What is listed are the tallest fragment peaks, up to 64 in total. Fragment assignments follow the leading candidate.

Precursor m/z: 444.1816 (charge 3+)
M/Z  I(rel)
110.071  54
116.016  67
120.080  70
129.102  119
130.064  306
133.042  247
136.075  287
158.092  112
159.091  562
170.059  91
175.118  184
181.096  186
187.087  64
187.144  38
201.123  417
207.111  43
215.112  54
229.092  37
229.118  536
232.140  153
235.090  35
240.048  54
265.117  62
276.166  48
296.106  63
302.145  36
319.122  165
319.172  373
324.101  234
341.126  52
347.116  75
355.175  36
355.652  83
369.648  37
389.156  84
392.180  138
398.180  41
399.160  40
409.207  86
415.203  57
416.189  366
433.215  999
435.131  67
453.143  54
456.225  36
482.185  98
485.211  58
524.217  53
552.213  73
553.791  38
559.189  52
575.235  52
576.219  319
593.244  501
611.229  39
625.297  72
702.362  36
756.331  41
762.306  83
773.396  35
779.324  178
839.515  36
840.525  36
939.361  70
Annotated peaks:
ion	m/z
y1 +R	175.118
y2 +G	232.140
y3 +S	319.172
y4 +N	433.215
y5 +C[+57.0215]	593.244
y6 +W	779.324
y7 +C[+57.0215]	939.361
b2 +VE	229.118
b3 +Y	392.180
b4 +C[+57.0215]	552.213
y1-NH3	158.092
y2-NH3	215.112
y3-NH3	302.145
y4-H2O	415.203
y4-NH3	416.189
y5-H2O	575.235
y5-NH3	576.219
a2	201.123
a4	524.217
internal YC[+57.0215]-CO	296.106
internal C[+57.0215]W-CO	319.122
internal YC[+57.0215]	324.101
internal C[+57.0215]W	347.116
internal EYC[+57.0215]-H2O	435.131
internal EYC[+57.0215]	453.143
imm. C(cam)	133.042
imm. Y	136.075
imm. W	159.091
Peptide: VEYC[+57.0215]WC[+57.0215]NSGR 99%
PTMs: carbamidomethylation on C4 and carbamidomethylation on C6; Theoretical neutral mass: 1329.5230 Da; Error: -0.1 ppm; Cleavages seen: 8 of 9; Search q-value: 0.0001; Protein match: Tissue-type plasminogen activator (PLAT, P00750); Protein's organism: Homo sapiens; Neutral mass: 1329.523 Da; Stretches of unproven order: V1-E2

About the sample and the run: The sample was prepared from Homo sapiens. The sample: strain: HAP1; material: cells; genotype: ADO knockout, transfected with JUNB-FLAG plasmid; health: chronic myelogenous leukemia derived cell line; treatment: non-targeting control siRNA; dose: 25 nM siRNA; medium: IMDM; extract: JUNB-FLAG immunoprecipitation (Flag-Trap), Arg-C digest. Recorded with HCD fragmentation (instrument: Orbitrap Eclipse).